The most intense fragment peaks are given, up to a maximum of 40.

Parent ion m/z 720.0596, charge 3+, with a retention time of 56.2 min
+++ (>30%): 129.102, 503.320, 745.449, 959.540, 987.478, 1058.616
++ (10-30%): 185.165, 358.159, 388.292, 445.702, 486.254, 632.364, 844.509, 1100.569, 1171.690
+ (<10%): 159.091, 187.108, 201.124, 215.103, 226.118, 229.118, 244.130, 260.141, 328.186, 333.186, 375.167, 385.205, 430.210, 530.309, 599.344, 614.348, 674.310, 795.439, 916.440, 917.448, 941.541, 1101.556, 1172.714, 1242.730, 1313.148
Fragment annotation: y1-H2O (129.102), internal-VD-CO (187.108), internal-DL-CO (201.124), internal-VD (215.103), internal-DL (229.118), internal-KD (244.130), b2 (260.141), internal-LVD (328.186), internal-DEL (358.159), b3 (375.167), y3 (388.292), internal-IEDK (486.254), y4 (503.320), y5-H2O (614.348), y5 (632.364), b6 (674.310), y6 (745.449), y7 (844.509), b8 (916.440), b8 isotope (917.448), y8-H2O (941.541), y8 (959.540), b9 (987.478), y9 (1058.616), b10 (1100.569), y10 (1171.690), y11 (1242.730)
Putative IDs: {"MKDLADELALVDVIEDKLK": "99%"}
Calculated monoisotopic mass: 2157.1603 Da
Precursor error: -1.5 ppm
Protein match: L-lactate dehydrogenase A chain (LDHA, P00338)
Species: Homo sapiens
Residues whose order the peaks leave open: M1-K2, L4-D6, E7-L8, K17-K19

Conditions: The biological source of the sample is Homo sapiens. Spectra were acquired by HCD fragmentation.